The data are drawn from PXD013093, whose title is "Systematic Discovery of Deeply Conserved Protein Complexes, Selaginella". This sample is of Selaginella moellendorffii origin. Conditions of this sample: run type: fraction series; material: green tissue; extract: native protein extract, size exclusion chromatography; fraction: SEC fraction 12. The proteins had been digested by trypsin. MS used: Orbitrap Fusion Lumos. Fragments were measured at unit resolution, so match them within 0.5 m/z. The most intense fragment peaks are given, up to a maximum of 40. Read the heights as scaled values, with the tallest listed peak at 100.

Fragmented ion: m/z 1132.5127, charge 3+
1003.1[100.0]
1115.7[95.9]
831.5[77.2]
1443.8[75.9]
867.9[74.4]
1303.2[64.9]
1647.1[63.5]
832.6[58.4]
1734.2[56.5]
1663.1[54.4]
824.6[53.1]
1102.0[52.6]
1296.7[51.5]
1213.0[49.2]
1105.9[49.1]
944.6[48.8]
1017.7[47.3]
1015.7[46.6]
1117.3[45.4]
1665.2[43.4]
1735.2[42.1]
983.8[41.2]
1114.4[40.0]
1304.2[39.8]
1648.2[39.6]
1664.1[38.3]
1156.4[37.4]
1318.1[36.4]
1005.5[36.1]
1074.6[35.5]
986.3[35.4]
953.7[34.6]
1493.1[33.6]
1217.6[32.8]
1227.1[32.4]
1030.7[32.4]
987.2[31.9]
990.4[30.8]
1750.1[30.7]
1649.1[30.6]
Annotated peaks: 831.5 -> y6; 944.6 -> y7; 1015.7 -> y8; 1647.1 -> y13; 1734.2 -> y14; 1493.1 -> b13; 1663.1 -> b15; 1750.1 -> b16; 1648.2 -> y13 isotope; 1664.1 -> b15 isotope; 1735.2 -> y14 isotope
Proposed sequence: M[Oxidation]SFEPEDLNGNLEGLSPYELEALSDW[Trp->Kynurenin]EYK (very low, 35%)